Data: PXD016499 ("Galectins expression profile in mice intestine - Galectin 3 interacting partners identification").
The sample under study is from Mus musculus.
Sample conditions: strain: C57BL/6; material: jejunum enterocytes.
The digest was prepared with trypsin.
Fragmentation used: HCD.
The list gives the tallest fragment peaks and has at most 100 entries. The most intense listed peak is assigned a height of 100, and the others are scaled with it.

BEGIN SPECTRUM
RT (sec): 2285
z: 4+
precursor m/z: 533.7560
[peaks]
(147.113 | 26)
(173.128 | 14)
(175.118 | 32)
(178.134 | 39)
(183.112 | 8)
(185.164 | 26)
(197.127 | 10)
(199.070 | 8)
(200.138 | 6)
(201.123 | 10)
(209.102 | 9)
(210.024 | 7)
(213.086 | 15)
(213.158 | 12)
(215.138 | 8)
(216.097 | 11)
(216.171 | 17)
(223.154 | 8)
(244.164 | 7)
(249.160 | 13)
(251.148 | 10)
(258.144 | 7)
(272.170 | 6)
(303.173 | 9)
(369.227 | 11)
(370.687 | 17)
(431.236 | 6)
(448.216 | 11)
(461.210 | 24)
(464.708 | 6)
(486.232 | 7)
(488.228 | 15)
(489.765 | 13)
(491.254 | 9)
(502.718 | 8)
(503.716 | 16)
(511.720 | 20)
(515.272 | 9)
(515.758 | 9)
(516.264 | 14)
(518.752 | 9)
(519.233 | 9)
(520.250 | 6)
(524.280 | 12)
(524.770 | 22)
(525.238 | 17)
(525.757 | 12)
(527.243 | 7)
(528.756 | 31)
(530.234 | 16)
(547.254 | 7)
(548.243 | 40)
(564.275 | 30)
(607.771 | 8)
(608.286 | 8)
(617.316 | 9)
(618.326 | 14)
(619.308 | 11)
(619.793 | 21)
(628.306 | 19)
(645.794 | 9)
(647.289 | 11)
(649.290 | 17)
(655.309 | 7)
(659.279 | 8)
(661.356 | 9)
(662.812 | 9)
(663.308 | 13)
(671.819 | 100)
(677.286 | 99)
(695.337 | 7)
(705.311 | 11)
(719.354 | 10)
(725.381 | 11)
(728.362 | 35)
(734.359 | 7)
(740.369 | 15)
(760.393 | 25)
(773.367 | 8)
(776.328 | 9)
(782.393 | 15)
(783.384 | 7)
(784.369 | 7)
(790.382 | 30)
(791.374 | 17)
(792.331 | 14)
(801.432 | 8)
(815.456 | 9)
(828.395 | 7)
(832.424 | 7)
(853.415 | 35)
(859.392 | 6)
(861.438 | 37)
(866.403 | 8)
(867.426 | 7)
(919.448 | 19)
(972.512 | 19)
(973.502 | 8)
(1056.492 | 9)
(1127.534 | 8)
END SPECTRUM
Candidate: [Acetyl]-RFDSELSQAHEETQREK - moderate, 80%; another sequence or form - very low, 20%
Neutral mass: 2130.995 Da
Marked peaks: 147.113 (y1), 173.128 (int LS-CO), 183.112 (int LS-H2O), 201.123 (int LS), 209.102 (int AH), 216.097 (int SQ), 258.144 (y2-H2O), 448.216 (y11+++), 461.210 (b3), 520.250 (y8-NH3++), 528.756 (y8++), 530.234 (b4-H2O), 548.243 (b4), 564.275 (y9++), 619.308 (y10-H2O++), 619.793 (y10-NH3++), 628.306 (y10++), 649.290 (a5), 659.279 (b5-H2O), 661.356 (y5), 663.308 (y11-NH3++), 671.819 (y11++), 677.286 (b5), 719.354 (y12-H2O++), 728.362 (y12++), 773.367 (y6-NH3), 784.369 (y13-NH3++), 790.382 (b6), 859.392 (b7-H2O), 919.448 (y7), 1056.492 (y8), 1127.534 (y9)